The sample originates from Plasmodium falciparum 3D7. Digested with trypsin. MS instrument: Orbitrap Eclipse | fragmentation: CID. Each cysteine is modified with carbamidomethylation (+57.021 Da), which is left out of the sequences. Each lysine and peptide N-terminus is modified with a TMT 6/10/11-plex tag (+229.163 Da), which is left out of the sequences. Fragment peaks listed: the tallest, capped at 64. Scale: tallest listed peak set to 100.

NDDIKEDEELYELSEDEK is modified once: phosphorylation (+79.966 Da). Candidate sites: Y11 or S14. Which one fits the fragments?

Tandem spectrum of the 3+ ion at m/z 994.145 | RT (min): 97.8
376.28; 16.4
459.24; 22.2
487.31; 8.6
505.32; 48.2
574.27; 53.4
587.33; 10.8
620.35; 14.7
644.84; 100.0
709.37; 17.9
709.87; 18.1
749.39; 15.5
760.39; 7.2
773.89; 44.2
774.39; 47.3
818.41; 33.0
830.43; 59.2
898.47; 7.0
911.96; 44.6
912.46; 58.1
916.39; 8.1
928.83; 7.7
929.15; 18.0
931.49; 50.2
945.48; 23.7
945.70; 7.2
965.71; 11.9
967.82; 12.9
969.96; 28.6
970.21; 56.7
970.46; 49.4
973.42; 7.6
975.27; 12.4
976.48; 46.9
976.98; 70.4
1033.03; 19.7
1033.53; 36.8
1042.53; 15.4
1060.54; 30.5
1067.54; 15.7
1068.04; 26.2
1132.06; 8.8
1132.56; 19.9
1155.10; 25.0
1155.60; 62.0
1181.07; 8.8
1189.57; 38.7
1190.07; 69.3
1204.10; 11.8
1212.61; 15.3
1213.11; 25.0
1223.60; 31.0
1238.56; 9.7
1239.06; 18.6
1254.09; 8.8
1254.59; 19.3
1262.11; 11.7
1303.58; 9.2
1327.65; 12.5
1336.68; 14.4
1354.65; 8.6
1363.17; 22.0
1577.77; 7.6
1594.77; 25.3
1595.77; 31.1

Localized to S14: NDDIKEDEELYELS(+79.97)EDEK. Modification at S14 explains b11^2 at 911.96, b12^2 at 976.48 and b13^2 at 1033.03; modification at Y11 does not.

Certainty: firm, 99%
Ion assignments:
  376.28 y1
  459.24 b2
  487.31 y2-H2O
  505.32 y2
  574.27 b3
  587.33 b6^2
  620.35 y3
  644.84 b7^2
  709.37 b8^2
  709.87 b8^2 M+1
  749.39 y4
  773.89 b9^2
  774.39 b9^2 M+1
  818.41 y5-H3PO4
  830.43 b10^2
  911.96 b11^2
  912.46 b11^2 M+1
  916.39 y5
  931.49 y6-H3PO4
  976.48 b12^2
  976.98 b12^2 M+1
  1033.03 b13^2
  1033.53 b13^2 M+1
  1060.54 y7-H3PO4
  1067.54 b14-H3PO4^2
  1068.04 b14-H3PO4^2 M+1
  1132.06 b15-H3PO4^2
  1132.56 b15-H3PO4^2 M+1
  1155.10 y15-H3PO4^2
  1155.60 y15-H3PO4^2 M+1
  1189.57 b16-H3PO4^2
  1190.07 b16-H3PO4^2 M+1
  1204.10 y15^2
  1212.61 y16-H3PO4^2
  1213.11 y16-H3PO4^2 M+1
  1223.60 y8-H3PO4
  1238.56 b16^2
  1239.06 b16^2 M+1
  1254.09 b17-H3PO4^2
  1254.59 b17-H3PO4^2 M+1
  1336.68 y9-H3PO4
  1594.77 y11-H3PO4
  1595.77 y11-H3PO4 M+1